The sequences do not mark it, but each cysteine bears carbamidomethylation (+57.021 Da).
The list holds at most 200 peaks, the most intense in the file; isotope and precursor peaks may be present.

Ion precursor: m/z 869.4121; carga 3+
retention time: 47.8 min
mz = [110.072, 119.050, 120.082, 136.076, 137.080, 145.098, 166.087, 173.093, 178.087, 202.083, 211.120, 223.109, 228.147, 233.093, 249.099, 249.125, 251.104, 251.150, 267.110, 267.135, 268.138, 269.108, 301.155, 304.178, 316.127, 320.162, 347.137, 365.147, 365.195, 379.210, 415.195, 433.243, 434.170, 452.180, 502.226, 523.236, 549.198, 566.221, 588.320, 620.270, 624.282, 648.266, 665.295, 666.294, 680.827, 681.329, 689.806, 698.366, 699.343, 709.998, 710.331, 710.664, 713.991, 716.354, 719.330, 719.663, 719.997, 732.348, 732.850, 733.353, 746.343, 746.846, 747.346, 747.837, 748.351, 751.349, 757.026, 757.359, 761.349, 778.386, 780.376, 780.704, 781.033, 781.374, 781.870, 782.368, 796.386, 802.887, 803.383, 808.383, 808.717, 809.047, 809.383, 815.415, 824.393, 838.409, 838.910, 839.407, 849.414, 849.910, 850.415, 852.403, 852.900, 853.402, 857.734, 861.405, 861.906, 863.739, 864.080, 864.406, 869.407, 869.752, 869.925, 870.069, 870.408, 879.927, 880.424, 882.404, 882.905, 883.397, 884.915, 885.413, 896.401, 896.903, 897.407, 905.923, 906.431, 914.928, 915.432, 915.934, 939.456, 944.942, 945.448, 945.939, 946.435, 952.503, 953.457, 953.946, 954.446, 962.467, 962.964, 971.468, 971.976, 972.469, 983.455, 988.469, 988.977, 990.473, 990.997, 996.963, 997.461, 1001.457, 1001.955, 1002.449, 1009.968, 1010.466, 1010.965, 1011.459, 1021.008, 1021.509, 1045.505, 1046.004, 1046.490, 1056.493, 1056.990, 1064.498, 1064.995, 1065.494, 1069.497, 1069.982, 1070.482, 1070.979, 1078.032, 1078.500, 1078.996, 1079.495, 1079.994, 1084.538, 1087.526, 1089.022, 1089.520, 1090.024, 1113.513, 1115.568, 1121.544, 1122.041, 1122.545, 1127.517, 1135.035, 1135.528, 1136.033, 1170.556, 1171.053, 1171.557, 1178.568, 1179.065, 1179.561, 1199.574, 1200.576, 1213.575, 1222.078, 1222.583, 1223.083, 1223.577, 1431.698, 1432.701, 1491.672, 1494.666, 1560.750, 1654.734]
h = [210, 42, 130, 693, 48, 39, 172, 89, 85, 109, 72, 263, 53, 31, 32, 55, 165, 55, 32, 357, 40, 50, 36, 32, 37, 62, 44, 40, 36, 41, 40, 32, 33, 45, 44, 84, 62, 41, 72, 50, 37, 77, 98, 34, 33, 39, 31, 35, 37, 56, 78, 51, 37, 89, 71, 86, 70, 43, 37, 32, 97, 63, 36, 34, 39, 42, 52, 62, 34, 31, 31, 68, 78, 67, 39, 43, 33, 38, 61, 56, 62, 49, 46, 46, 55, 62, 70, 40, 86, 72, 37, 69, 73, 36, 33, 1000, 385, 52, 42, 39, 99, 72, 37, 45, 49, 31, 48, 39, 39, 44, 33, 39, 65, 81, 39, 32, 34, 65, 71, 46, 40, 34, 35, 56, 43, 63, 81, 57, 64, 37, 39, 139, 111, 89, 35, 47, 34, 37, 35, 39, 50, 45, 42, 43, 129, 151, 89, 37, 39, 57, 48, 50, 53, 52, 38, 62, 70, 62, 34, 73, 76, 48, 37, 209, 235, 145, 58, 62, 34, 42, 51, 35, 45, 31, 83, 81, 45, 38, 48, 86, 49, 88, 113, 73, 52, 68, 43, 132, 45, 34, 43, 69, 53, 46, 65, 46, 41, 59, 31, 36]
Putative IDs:
1. YSNSNVIMHETSQYHVQHLATF	very high
Modified residues: none | Calculated mass: 2605.2020 Da | Mass error: +4.8 ppm | Explained intensity: 57% | From protein: Epidermal growth factor receptor kinase substrate 8-like protein 2 (EPS8L2, Q9H6S3) | Taxon: Homo sapiens | Precursor neutral mass: 2605.214 Da | Residues whose order the peaks leave open: T11-Q13
Annotation: 166.087 = y_1; 267.135 = y_2; 588.320 = y_5; 952.503 = y_8; 1115.568 = y_9; 1431.698 = y_12; 716.354 = y_12(2+); 1560.750 = y_13; 849.414 = y_14(2+); 914.928 = y_15(2+); 971.468 = y_16(2+); 1021.008 = y_17(2+); 1078.032 = y_18(2+); 1121.544 = y_19(2+); 1178.568 = y_20(2+); 1222.078 = y_21(2+); 251.104 = b_2; 365.147 = b_3; 452.180 = b_4; 566.221 = b_5; 665.295 = b_6; 778.386 = b_7; 1046.490 = b_9; 1491.672 = b_13; 746.343 = b_13(2+); 1654.734 = b_14; 896.401 = b_15(2+); 945.939 = b_16(2+); 1009.968 = b_17(2+); 1078.500 = b_18(2+); 1135.035 = b_19(2+); 1170.556 = b_20(2+); 249.125 = y_2-H2O; 320.162 = y_3-H2O; 433.243 = y_4-H2O; 698.366 = y_6-H2O; 699.343 = y_6-NH3; 905.923 = y_15-H2O(2+); 962.467 = y_16-H2O(2+); 1213.575 = y_21-NH3(2+); 233.093 = b_2-H2O; 347.137 = b_3-H2O; 434.170 = b_4-H2O; 549.198 = b_5-NH3; 648.266 = b_6-NH3; 761.349 = b_7-NH3; 1001.457 = b_17-NH3(2+); 1069.497 = b_18-H2O(2+); 1069.982 = b_18-NH3(2+); 223.109 = a_2; 863.739 = precursor-NH3(3+); 145.098 = internal-AT-CO; 173.093 = internal-AT; 202.083 = internal-SN; 249.099 = internal-HE-H2O; 251.150 = internal-HL; 267.110 = internal-HE; 269.108 = internal-MH; 301.155 = internal-SNV; 316.127 = internal-NSN; 365.195 = internal-HVQ; 379.210 = internal-QHL; 415.195 = internal-NSNV; 110.072 = imm H; 120.082 = imm F; 136.076 = imm Y; 137.080 = imm Y M+1; 268.138 = y_2 M+1; 666.294 = b_6 M+1; 746.846 = b_13(2+) M+1; 747.346 = b_13(2+) M+2; 849.910 = y_14(2+) M+1; 850.415 = y_14(2+) M+2; 864.080 = precursor-NH3(3+) M+1; 896.903 = b_15(2+) M+1; 897.407 = b_15(2+) M+2; 906.431 = y_15-H2O(2+) M+1; 915.432 = y_15(2+) M+1; 915.934 = y_15(2+) M+2; 946.435 = b_16(2+) M+1; 962.964 = y_16-H2O(2+) M+1; 971.976 = y_16(2+) M+1; 972.469 = y_16(2+) M+2; 1001.955 = b_17-NH3(2+) M+1; 1002.449 = b_17-NH3(2+) M+2; 1010.466 = b_17(2+) M+1; 1010.965 = b_17(2+) M+2; 1011.459 = b_17(2+) M+3; 1021.509 = y_17(2+) M+1; 1070.482 = b_18-NH3(2+) M+1; 1070.979 = b_18-NH3(2+) M+2; 1078.996 = b_18(2+) M+1; 1079.495 = b_18(2+) M+2; 1079.994 = b_18(2+) M+3; 1122.041 = y_19(2+) M+1; 1122.545 = y_19(2+) M+2; 1135.528 = b_19(2+) M+1; 1136.033 = b_19(2+) M+2; 1171.053 = b_20(2+) M+1; 1171.557 = b_20(2+) M+2; 1179.065 = y_20(2+) M+1; 1179.561 = y_20(2+) M+2; 1222.583 = y_21(2+) M+1; 1223.083 = y_21(2+) M+2; 1223.577 = y_21(2+) M+3; 1432.701 = y_12 M+1

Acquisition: Sampled organism(s): Homo sapiens. Tandem mass spectra were obtained by HCD.